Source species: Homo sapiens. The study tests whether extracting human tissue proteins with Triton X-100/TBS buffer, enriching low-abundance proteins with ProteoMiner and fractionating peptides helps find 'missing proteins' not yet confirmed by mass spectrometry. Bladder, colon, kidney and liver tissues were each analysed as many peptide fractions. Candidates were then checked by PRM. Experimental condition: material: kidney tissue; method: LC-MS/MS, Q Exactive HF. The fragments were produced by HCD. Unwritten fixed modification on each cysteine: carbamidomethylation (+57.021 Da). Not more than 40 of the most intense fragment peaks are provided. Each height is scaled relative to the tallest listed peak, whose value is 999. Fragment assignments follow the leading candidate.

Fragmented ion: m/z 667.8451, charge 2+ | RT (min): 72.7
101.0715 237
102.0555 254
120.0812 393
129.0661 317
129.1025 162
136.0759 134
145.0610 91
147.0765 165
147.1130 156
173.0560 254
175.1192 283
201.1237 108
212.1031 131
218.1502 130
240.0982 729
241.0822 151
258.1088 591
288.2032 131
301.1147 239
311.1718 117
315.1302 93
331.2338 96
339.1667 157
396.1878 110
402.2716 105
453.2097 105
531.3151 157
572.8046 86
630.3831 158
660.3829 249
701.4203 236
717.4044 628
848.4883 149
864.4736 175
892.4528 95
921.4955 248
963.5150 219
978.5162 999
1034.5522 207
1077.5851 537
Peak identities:
* 101.0715 = imm(Q)
* 102.0555 = a1
* 120.0812 = imm(F)
* 175.1192 = y1
* 240.0982 = b2-H2O
* 241.0822 = b2-NH3
* 258.1088 = b2
* 288.2032 = y2
* 339.1667 = b3-H2O
* 396.1878 = b4-H2O
* 453.2097 = b5-H2O
* 660.3829 = y5
* 717.4044 = y6
* 864.4736 = y7
* 921.4955 = y8
* 978.5162 = y9
* 1077.5851 = y10
Sequences that fit:
1. EQVGGFGPFQLR | near certain, 99%
Modified residues: none
Molecular formula: C61H91N17O17
Precursor error: -1.7 ppm
Cleavages seen: 8 of 11
Source protein: Solute carrier family 22 member 7 (SLC22A7, Q9Y694)
Protein positions: 8-19
Precursor neutral mass: 1333.676 Da